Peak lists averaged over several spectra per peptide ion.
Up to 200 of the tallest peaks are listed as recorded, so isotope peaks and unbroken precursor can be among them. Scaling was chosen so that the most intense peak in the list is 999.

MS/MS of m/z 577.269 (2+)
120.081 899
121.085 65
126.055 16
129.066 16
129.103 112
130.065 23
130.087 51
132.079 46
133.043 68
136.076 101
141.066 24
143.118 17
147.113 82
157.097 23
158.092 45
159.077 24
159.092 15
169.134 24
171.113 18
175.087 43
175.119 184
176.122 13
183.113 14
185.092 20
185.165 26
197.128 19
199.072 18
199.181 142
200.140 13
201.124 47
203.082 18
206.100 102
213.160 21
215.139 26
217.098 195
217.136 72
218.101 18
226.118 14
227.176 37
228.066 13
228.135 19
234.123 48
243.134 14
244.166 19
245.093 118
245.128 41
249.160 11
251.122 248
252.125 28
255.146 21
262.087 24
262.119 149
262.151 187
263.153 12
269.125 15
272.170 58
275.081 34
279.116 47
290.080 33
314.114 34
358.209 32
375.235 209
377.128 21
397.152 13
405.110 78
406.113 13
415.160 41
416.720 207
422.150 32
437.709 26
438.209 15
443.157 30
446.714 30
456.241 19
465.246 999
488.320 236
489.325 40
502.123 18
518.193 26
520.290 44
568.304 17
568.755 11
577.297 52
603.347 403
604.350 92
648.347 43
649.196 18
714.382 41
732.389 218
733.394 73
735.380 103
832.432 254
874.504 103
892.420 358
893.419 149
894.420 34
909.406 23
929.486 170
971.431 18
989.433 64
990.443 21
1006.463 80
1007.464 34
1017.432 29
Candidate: FNC(+57.02)EDIISR (prob. 0.99)
Elemental formula: C48H76N14O17S | Theoretical neutral mass: 1152.5234 Da | Matched intensity: 47% | Taxon: Escherichia coli | Order not fixed by the main ion series: none
Annotation: 120.081 is F immonium | 121.085 is F immonium isotope | 133.043 is C(cam) immonium | 158.092 is y1-NH3 | 175.119 is y1 | 176.122 is y1 isotope | 183.113 is internal IS-H2O | 199.181 is internal II-CO | 201.124 is internal IS | 227.176 is internal II | 234.123 is a2 | 245.093 is b2-NH3 | 245.128 is y2-NH3 | 262.087 is internal C(+57.02)E-CO | 262.119 is b2 | 262.151 is y2 | 263.153 is y2 isotope | 275.081 is internal NC(+57.02) | 290.080 is internal C(+57.02)E | 358.209 is y3-NH3 | 375.235 is y3 | 405.110 is internal C(+57.02)ED | 406.113 is internal C(+57.02)ED isotope | 422.150 is b3 | 437.709 is y7-H2O(2+) | 438.209 is y7-H2O(2+) isotope | 446.714 is y7(2+) | 488.320 is y4 | 489.325 is y4 isotope | 518.193 is internal C(+57.02)EDI | 568.755 is parent-NH3(2+) | 603.347 is y5 | 604.350 is y5 isotope | 649.196 is b5-NH3 | 714.382 is y6-H2O | 732.389 is y6 | 733.394 is y6 isotope | 989.433 is y8-NH3 | 990.443 is y8-NH3 isotope | 1006.463 is y8 | 1007.464 is y8 isotope

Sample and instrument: Source species: Escherichia coli. Precursor fragmentation: HCD.